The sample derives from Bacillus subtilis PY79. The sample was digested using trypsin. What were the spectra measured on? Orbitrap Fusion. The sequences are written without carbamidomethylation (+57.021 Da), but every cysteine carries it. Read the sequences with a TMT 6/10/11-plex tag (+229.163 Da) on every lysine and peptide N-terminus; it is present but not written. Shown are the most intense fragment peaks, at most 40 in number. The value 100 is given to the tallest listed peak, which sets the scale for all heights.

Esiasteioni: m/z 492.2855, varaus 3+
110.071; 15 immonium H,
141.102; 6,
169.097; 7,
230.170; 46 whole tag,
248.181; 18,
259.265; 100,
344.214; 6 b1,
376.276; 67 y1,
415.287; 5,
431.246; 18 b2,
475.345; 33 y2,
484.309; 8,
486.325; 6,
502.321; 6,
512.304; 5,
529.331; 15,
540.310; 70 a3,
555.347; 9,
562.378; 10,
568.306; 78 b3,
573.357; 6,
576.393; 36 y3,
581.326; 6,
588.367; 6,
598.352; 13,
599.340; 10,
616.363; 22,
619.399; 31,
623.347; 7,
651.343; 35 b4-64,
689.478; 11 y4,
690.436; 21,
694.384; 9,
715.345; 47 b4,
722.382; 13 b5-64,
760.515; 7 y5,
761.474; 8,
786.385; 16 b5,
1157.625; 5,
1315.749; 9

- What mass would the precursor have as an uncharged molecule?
  M = (m/z − 1.00728) × 3 = 1473.835 Da.

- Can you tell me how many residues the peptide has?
  The peptide has 9 residues.

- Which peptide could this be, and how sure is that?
  NSHM[Oxidation]ALTVK
ID confidence: 99%

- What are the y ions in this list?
  y1, y2, y3, y4 and y5.

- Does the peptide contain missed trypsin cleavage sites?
  No missed sites.

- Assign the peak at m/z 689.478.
  Peak m/z 689.478 -> y4: the last 4 residues (LTVK), charge 1+.